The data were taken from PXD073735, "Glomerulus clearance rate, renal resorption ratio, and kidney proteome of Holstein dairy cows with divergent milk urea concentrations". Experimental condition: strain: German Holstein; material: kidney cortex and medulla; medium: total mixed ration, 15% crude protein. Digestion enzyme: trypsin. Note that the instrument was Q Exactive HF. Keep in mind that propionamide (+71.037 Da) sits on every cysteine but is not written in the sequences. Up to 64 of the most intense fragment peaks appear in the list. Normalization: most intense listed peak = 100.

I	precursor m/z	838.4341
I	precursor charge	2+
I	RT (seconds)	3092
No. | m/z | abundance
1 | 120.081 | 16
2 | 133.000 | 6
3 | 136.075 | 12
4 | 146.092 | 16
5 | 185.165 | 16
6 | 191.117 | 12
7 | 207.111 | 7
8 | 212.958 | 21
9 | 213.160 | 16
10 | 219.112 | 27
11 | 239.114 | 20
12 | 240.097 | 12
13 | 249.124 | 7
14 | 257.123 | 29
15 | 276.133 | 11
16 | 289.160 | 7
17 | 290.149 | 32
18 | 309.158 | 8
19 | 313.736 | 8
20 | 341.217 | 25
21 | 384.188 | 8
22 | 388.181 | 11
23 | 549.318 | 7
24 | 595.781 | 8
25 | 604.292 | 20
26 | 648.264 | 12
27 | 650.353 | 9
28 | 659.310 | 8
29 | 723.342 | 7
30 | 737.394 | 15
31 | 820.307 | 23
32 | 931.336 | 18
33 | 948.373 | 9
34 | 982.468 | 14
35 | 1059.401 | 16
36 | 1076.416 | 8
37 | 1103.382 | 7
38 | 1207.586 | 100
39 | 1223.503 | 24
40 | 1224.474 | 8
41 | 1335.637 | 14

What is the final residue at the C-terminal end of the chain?
Arginine, written R.

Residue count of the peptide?
Residues: 14.

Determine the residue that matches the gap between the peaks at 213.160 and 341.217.
Subtraction gives 128.057, which matches the residue mass of glutamine (Q) (128.059).

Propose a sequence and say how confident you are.
LVQQPQNMSTFINR
Estimated probability: 99%

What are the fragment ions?
1207.586: y10
257.123: internal QQ
341.217: b3
604.292: y10 2+
120.081: immonium F
185.165: a2
213.160: b2
737.394: y6
982.468: y8
1335.637: y11
650.353: y5
659.310: y11-H2O 2+
595.781: y10-NH3 2+
723.342: y12-H2O 2+
549.318: y4
289.160: y2
249.124: internal TF

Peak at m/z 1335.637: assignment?
m/z 1335.637 is identified as y11, representing the last 11 residues (QPQNMSTFINR), charge 1+.

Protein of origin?
4-aminobutyrate aminotransferase, mitochondrial (ABAT, F1MFB7), residues 115 to 128.